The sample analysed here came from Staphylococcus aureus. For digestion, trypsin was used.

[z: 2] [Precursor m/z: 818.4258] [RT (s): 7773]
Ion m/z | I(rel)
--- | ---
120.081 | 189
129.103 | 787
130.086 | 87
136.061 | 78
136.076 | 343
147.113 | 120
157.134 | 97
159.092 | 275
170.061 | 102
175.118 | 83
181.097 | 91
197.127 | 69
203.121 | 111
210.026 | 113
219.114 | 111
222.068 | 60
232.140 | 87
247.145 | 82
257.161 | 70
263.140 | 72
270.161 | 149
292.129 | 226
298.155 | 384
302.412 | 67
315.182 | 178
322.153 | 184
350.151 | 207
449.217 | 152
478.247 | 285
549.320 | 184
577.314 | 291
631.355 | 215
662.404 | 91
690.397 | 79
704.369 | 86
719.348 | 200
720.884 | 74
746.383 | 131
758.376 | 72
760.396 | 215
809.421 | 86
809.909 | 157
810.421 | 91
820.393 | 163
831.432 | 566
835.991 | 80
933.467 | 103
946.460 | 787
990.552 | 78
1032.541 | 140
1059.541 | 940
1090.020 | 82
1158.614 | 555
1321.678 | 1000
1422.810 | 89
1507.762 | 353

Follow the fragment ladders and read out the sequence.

A precursor at m/z 818.4258 with charge 2+ means a neutral mass of 1634.837 Da.

Stepping through the y ions from the C-terminus, beginning from water plus a proton (19.018):
y1 175.118: +156.100 = R
y2 232.140: +57.022 = G
y 631.355: +399.215 = an unresolved gap
y 760.396: +129.041 = E
y 831.432: +71.036 = A
y 946.460: +115.028 = D
y 1059.541: +113.081 = L/I
y 1158.614: +99.073 = V
y 1321.678: +163.064 = Y
y 1507.762: +186.084 = W
MH+ exceeds the last y ion by 128.08, corresponding to K

b series | from N-terminus | start H+ (1.007):
b2 315.182: +314.175 = tentatively K + W, order unknown
b3 478.247: +163.065 = Y
b4 577.314: +99.067 = V
b5 690.397: +113.083 = L/I

Combined: KWYVLDAE[399.215 Da]GR. These steps give only the mass of each gap. Leu and Ile weigh the same, so both are written L.

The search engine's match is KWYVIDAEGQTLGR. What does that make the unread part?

399.215 Da is GQTL, whose residues add up to 399.212.
Total: 1634.842 Da calculated, 1634.837 Da from the precursor.

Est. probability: 0.99
Peak identities:
ion	m/z
y12	1321.678
y10	1059.541
y9	946.460
y8	831.432
y11	1158.614
b2-NH3	298.155
y13	1507.762
immonium Y	136.076
b4	577.314
b3	478.247
immonium W	159.092
y7	760.396
y6	631.355
internal WY	350.151
a4	549.320
internal WY-CO	322.153
b2	315.182
prec-NH3²⁺	809.909
internal WYV	449.217
a5	662.404
y2	232.140
prec-H2O²⁺	809.421
y1	175.118
b5	690.397
internal YV	263.140